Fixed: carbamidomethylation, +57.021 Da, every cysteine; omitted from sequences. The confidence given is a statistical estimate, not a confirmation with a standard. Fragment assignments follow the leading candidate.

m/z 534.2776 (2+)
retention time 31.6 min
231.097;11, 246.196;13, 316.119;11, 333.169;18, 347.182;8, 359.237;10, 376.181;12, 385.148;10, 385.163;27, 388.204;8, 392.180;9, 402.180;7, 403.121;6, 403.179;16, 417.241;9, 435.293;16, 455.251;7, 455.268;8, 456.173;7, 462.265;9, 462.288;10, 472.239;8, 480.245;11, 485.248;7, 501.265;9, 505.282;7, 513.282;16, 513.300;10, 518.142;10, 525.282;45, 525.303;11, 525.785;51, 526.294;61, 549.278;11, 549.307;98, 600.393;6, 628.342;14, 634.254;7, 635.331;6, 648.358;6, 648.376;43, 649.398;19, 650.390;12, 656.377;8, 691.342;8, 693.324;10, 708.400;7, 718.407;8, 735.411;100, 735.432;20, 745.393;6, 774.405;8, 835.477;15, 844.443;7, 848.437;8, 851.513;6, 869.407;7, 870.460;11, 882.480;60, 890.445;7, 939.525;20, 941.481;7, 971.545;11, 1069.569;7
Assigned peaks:
- y5, 549.307
- y6, 648.376
- y7, 735.411
- y8, 882.480
- b7, 693.324
- b4-H2O, 402.180
- precursor-H2O++, 525.282
- precursor-H2O++ isotope, 525.785
Top candidate: QGFSVSSLSR (secure)
PTMs: none
Error: -0.1 ppm
Neutral mass: 1066.541 Da

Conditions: Sampled organism(s): Arabidopsis thaliana. Conditions of this sample: material: seedlings; time: 10 days; extract: anti-GFP immunoprecipitation. Proteins were proteolysed with trypsin. Note that the data were acquired on timsTOF Pro with CID fragmentation.